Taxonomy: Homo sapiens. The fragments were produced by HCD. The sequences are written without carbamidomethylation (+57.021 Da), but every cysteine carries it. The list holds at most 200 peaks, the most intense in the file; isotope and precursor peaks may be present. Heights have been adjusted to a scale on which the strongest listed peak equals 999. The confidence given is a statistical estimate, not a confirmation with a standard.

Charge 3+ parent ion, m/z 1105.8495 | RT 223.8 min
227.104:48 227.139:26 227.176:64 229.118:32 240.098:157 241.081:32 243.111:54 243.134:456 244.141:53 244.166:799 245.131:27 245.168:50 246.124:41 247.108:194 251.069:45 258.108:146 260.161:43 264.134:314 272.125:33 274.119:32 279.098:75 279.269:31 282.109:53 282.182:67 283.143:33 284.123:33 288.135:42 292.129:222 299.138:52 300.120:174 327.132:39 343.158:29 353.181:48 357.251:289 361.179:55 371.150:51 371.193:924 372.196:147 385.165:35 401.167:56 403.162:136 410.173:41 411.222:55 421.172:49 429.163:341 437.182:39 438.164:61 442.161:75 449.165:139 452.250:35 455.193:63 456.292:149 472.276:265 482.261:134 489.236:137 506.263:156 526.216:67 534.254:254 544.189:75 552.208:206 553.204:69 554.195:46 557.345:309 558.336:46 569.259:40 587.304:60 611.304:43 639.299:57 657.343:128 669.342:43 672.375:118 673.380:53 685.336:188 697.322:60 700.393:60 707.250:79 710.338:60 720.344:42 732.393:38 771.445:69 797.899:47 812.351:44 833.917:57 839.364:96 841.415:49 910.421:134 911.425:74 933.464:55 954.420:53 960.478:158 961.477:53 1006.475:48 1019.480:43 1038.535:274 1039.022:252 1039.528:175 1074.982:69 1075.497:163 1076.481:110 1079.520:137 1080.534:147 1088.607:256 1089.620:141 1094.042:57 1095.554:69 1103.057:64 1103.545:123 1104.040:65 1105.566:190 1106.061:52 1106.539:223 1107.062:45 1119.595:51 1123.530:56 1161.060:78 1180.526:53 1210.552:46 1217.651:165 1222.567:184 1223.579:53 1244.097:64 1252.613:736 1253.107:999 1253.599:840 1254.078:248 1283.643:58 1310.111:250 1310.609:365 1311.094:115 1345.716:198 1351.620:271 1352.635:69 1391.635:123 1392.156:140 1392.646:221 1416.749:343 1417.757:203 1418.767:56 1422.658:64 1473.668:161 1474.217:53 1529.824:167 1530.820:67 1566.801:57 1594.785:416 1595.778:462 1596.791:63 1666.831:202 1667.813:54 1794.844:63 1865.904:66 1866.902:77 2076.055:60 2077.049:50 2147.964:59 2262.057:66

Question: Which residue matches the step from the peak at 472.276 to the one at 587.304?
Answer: Gap 115.028: aspartate (D), residue mass 115.027.

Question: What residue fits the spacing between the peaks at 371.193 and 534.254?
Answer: Taking the difference yields 163.061, in agreement with tyrosine (Y), residue mass 163.063.

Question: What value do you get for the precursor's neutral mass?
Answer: Using (m/z − 1.00728) × 3, the mass is 3314.527 Da.

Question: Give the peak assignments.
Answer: y2-17 = 227.139, b2 = 243.134, y2 = 244.166, y2 iso1 = 245.168, int. AEA = 272.125, int. DPS-18 = 282.109, int. PIA = 282.182, int. DPS = 300.120, b3-18 = 353.181, y3 = 357.251, b3 = 371.193, b3 iso1 = 372.196, int. EQY-18 = 403.162, int. EPIA = 411.222, int. EQY = 421.172, int. PSDE = 429.163, int. YYD = 442.161, int. QYY = 455.193, y4 = 472.276, int. PIAEA = 482.261, a4 = 506.263, int. PSDEP = 526.216, b4 = 534.254, y5 = 587.304, int. PSDEPI = 639.299, b5 = 697.322, y6 = 700.393, y13(2+) = 797.899, b6 = 812.351, y16(2+) = 933.464, y8 = 960.478, y8 iso1 = 961.477, y18(2+) = 1038.535, y9 = 1075.497, y19-18(2+) = 1094.042, y19(2+) = 1103.057, y10 = 1222.567, y10 iso1 = 1223.579, y22-17(2+) = 1244.097, y22(2+) = 1252.613, y22(2+) iso1 = 1253.107, y22(2+) iso2 = 1253.599, y23(2+) = 1310.111, y23(2+) iso1 = 1310.609, y24(2+) = 1391.635, b24(2+) = 1422.658, y13 = 1594.785, y13 iso1 = 1595.778, y13 iso2 = 1596.791, y15 = 1794.844, y16 = 1865.904, y16 iso1 = 1866.902, y18 = 2076.055, y18 iso1 = 2077.049

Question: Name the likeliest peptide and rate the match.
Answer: LEQYYDPSDEPIAEAPFKFDMELDDLPK [very strong]

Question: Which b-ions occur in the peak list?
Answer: b2, b3, b4, b5, b6 and b24.

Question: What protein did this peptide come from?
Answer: Mitogen-activated protein kinase 1 (MAPK1, P28482), residues 313 to 340.

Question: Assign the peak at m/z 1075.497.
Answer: m/z 1075.497 is assigned as y9, that is, the last 9 residues (DMELDDLPK), charge 1+.